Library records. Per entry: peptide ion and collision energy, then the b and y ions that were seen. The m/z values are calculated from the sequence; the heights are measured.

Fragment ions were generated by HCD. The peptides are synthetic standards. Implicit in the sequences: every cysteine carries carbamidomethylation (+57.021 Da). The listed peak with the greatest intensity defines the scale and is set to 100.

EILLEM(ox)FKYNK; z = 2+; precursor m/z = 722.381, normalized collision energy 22
147.113	21	y1
243.134	51	b2
261.156	23	y2
356.218	48	b3
424.219	33	y3
469.302	13	b4
488.234	2	y7²⁺
544.776	25	y8²⁺
552.314	10	y4
592.307	4	b9²⁺
598.345	8	b5
601.318	100	y9²⁺
657.860	10	y10²⁺
699.382	15	y5
745.380	6	b6
846.418	24	y6
892.448	8	b7
975.460	49	y7
1020.543	10	b8
1088.544	40	y8
1183.607	12	b9
1201.629	23	y9
1297.650	11	b10

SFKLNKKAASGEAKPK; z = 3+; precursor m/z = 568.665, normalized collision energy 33
147.113	29	y1
235.108	14	b2
244.166	100	y2
358.701	6	y7²⁺
363.203	9	b3
372.261	7	y3
423.763	24	b7²⁺
429.738	2	y9²⁺
443.298	13	y4
459.282	32	b8²⁺
476.287	24	b4
493.785	11	y10²⁺
494.801	25	b9²⁺
538.317	11	b10²⁺
557.833	11	y11²⁺
572.340	4	y5
590.330	8	b5
614.854	25	y12²⁺
629.362	24	y6
631.349	9	b12²⁺
666.867	16	b13²⁺
671.396	64	y13²⁺
716.394	41	y7
718.425	9	b6
730.915	28	b14²⁺
735.444	58	y14²⁺
779.441	4	b15²⁺
787.431	34	y8
808.978	2	y15²⁺
846.520	5	b7
858.468	40	y9
986.563	12	y10
1332.727	4	b13

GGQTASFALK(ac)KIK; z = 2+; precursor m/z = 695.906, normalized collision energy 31
115.050	9	b2
147.113	14	y1
243.109	28	b3
260.197	11	y2
344.156	20	b4
388.292	21	y3
415.194	12	b5
488.813	7	y8²⁺
502.226	3	b6
524.332	11	y9²⁺
558.397	23	y4
574.856	23	y10²⁺
638.885	7	y11²⁺
649.294	2	b7
667.396	7	y12²⁺
671.481	22	y5
720.331	3	b8
742.519	35	y6
833.415	3	b9
889.587	39	y7
976.619	100	y8
1003.521	4	b10
1047.656	63	y9
1131.616	2	b11
1148.704	46	y10
1244.700	8	b12

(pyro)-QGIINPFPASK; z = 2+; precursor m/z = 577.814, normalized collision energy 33
147.113	8	y1
169.061	1	b2
234.145	13	y2
282.145	8	b3
305.182	5	y3
323.682	8	y6²⁺
380.703	3	y7²⁺
395.229	15	b4
402.235	100	y4
509.272	5	b5
549.303	14	y5
646.356	82	y6
760.399	33	y7
873.483	4	y8

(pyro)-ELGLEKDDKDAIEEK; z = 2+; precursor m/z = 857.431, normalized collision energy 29
147.113	47	y1
225.123	7	b2
276.155	100	y2
282.145	3	b3
395.229	58	b4
405.198	80	y3
518.282	27	y4
524.271	18	b5
531.751	2	y9²⁺
563.275	11	b10²⁺
589.319	68	y5
595.799	50	y10²⁺
598.793	19	b11²⁺
652.366	2	b6
655.335	7	b12²⁺
660.320	29	y11²⁺
704.346	28	y6
716.862	9	y12²⁺
719.857	15	b13²⁺
745.373	29	y13²⁺
767.393	41	b7
784.378	38	b14²⁺
832.441	35	y7
882.420	47	b8
947.468	31	y8
1010.515	16	b9
1062.495	59	y9
1125.542	37	b10
1190.590	42	y10
1196.579	24	b11
1309.663	45	b12
1319.633	22	y11
1438.706	42	b13
1567.749	12	b14